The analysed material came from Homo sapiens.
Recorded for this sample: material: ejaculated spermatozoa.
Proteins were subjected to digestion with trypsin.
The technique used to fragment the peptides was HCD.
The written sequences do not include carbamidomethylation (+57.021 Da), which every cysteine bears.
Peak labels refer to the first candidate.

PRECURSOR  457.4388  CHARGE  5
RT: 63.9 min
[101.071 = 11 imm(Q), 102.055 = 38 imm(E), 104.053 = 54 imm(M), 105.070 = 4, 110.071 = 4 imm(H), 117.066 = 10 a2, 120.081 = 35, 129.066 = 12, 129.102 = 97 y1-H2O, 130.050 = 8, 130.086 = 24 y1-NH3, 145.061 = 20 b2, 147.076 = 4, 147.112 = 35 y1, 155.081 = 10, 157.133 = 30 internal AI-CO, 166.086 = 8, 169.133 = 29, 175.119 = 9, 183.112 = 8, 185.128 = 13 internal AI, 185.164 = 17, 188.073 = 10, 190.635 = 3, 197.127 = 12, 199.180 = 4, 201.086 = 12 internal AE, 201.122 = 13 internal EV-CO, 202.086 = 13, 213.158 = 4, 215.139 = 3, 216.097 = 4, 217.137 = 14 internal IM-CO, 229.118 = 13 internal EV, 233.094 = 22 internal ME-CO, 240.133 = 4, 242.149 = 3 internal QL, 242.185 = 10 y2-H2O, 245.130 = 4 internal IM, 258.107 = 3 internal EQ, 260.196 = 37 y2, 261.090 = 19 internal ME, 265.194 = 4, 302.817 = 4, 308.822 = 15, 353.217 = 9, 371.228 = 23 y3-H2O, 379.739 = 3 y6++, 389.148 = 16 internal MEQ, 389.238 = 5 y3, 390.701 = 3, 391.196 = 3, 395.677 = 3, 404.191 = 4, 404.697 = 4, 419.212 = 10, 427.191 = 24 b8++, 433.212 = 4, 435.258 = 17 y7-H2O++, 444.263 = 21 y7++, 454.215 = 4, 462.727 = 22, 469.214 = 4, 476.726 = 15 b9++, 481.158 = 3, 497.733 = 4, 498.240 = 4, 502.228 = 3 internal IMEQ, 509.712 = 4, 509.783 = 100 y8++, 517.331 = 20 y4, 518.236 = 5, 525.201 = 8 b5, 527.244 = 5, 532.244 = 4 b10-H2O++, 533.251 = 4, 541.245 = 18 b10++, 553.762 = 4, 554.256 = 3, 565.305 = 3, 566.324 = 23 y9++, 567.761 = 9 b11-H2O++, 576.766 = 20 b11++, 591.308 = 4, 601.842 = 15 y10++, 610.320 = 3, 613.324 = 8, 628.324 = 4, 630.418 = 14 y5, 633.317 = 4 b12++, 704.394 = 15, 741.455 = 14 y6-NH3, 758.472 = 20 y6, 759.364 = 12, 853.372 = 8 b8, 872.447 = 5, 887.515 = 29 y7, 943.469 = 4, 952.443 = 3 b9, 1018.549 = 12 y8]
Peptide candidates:
1) SGN[+0.9840]QHKAEVEAIMEQLKELK - possible
2) SGNQ[+0.9840]HKAEVEAIMEQLKELK - possible
The doubt is over which residue is modified.
From protein: Outer dense fiber protein 2 (ODF2, Q5BJF6)
Location: 373-392
Protein's organism: Homo sapiens